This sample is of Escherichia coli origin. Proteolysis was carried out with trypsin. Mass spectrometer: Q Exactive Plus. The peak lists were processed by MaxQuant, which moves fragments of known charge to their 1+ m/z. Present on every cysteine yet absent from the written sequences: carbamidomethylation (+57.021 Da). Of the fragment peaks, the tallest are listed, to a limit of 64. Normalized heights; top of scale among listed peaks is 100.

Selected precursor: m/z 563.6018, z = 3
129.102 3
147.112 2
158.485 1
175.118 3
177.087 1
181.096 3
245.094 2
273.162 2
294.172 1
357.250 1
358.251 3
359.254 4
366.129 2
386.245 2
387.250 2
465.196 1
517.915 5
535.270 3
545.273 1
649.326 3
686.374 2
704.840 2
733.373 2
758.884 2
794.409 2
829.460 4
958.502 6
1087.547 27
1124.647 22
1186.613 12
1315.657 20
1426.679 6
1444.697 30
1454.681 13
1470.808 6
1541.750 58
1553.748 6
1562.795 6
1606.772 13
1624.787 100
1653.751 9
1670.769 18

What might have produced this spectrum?
* M(ox)PEEVEELEQQRR (0.99)

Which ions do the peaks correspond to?
1541.75 is y12 | 1444.70 is y11 | 1087.55 is y8 | 1315.66 is y10 | 1186.61 is y9 | 1426.68 is y11-H2O | 958.50 is y7 | 829.46 is y6 | 181.10 is b2-CH4SO | 649.33 is y10-H2O^2+ | 535.27 is y8-H2O^2+ | 175.12 is y1 | 245.09 is b2 | 294.17 is y4^2+

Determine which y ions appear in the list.
y1, y4, y6, y7, y8, y9, y10, y11 and y12.

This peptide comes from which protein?
Protein translocase subunit SecA (secA, Q8X996), residues 833 to 845.